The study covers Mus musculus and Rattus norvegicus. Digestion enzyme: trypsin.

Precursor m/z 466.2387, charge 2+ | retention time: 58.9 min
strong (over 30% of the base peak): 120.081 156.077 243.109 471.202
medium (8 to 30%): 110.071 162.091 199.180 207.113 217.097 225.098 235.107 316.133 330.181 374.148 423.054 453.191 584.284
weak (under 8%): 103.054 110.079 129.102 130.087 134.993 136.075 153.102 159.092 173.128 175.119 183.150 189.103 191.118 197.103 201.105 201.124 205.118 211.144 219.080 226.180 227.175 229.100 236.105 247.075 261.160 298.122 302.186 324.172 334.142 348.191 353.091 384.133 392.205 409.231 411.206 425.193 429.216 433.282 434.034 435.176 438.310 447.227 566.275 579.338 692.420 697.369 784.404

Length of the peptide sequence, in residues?
Its length is 8 residues.

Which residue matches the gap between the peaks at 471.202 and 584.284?
The two peaks differ by 113.082; this matches leucine or isoleucine (L/I), residue mass 113.084.

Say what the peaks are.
[(110.071, "immonium H"), (120.081, "immonium F"), (156.077, "y1"), (173.128, "internal SI-28"), (183.150, "internal LP-28"), (199.180, "internal IL-28"), (201.105, "internal PM-28"), (201.124, "internal SI"), (207.113, "a2"), (211.144, "internal LP"), (217.097, "b2-18"), (219.080, "internal MS"), (225.098, "y2-18"), (227.175, "internal IL"), (229.100, "internal PM"), (235.107, "b2"), (236.105, "y4^2"), (243.109, "y2"), (298.122, "internal PMS-18"), (316.133, "internal PMS"), (330.181, "b3-18"), (348.191, "b3"), (374.148, "y3"), (429.216, "internal LPMS"), (453.191, "y4-18"), (471.202, "y4"), (566.275, "y5-18"), (584.284, "y5"), (697.369, "y6"), (784.404, "y7")]

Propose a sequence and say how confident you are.
FSILPMSH, 99%